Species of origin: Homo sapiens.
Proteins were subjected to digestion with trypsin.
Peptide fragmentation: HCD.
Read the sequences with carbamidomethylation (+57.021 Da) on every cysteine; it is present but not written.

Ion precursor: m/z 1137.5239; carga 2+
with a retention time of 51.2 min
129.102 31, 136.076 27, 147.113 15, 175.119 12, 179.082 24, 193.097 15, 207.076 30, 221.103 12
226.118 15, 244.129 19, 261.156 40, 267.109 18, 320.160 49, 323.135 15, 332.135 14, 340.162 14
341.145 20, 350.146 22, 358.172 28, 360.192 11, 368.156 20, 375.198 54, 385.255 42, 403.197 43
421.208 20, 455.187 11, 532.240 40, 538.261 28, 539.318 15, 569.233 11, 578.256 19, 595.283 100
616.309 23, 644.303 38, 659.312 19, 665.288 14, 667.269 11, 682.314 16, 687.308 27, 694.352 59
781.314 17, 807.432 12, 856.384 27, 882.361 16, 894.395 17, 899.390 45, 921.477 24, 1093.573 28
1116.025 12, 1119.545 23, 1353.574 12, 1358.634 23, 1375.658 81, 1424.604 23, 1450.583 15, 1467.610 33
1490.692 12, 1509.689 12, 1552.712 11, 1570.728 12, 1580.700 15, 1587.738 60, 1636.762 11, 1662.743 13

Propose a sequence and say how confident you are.
1. (carb)-YLTEHPDPNNENIVGYNNK - 99%

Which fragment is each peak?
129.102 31 y1-H2O+, 136.076 27 immonium Y, 147.113 15 y1+, 175.119 12 none, 179.082 24 a1+, 193.097 15 none, 207.076 30 b1+, 221.103 12 none
226.118 15 none, 244.129 19 y2-NH3+, 261.156 40 y2+, 267.109 18 internal EH, 320.160 49 b2+, 323.135 15 none, 332.135 14 none, 340.162 14 none
341.145 20 none, 350.146 22 internal HPD, 358.172 28 y3-NH3+, 360.192 11 none, 368.156 20 internal TEH, 375.198 54 y3+, 385.255 42 none, 403.197 43 b3-H2O+
421.208 20 b3+, 455.187 11 internal PNNE, 532.240 40 b4-H2O+, 538.261 28 y4+, 539.318 15 none, 569.233 11 internal PNNEN, 578.256 19 y5-NH3+, 595.283 100 y5+
616.309 23 none, 644.303 38 none, 659.312 19 a5+, 665.288 14 none, 667.269 11 internal PDPNNE, 682.314 16 internal PNNENI, 687.308 27 b5+, 694.352 59 y6+
781.314 17 none, 807.432 12 y7+, 856.384 27 none, 882.361 16 none, 894.395 17 none, 899.390 45 b7+, 921.477 24 y8+, 1093.573 28 none
1116.025 12 none, 1119.545 23 none, 1353.574 12 b11+, 1358.634 23 y12-NH3+, 1375.658 81 y12+, 1424.604 23 none, 1450.583 15 b12-NH3+, 1467.610 33 b12+
1490.692 12 y13+, 1509.689 12 none, 1552.712 11 a13+, 1570.728 12 none, 1580.700 15 b13+, 1587.738 60 y14+, 1636.762 11 none, 1662.743 13 b14-NH3+

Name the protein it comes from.
Pre-mRNA-processing-splicing factor 8 (PRPF8, Q6P2Q9), residues 1113 to 1131.

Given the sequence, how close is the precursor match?
Theory gives m/z 1137.5247; the error is then -0.7 ppm.